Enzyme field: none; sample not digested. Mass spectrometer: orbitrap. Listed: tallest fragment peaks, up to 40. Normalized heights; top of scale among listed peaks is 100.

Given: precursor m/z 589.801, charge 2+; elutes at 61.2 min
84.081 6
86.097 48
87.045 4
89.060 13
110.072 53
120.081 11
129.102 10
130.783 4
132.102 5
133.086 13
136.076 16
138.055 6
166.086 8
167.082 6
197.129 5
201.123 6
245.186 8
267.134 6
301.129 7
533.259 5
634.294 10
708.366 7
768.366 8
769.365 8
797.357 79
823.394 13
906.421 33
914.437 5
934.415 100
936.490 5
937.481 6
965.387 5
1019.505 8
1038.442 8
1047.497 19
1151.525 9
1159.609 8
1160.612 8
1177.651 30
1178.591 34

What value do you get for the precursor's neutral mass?
(m/z − 1.00728) × 2 = 1177.587 Da.

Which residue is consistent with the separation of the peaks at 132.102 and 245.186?
The two peaks differ by 113.084; this matches leucine or isoleucine (L/I), residue mass 113.084.

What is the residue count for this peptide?
Residue count: 9.

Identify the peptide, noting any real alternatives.
NRAEYYHLL [0.99]

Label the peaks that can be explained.
- y1+, 132.102
- y2+, 245.186
- y5+, 708.366
- b5+, 634.294
- b6+, 797.357
- b7+, 934.415
- b8+, 1047.497
- a6+, 769.365
- a7+, 906.421
- a8+, 1019.505
- precursor+, 1178.591
- internal YH, 301.129
- Imm-L/I, 86.097
- Imm-H, 110.072
- Imm-Y, 136.076

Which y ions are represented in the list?
y1, y2 and y5.

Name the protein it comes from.
Histone acetyltransferase p300 (EP300, Q09472), residues 625 to 633.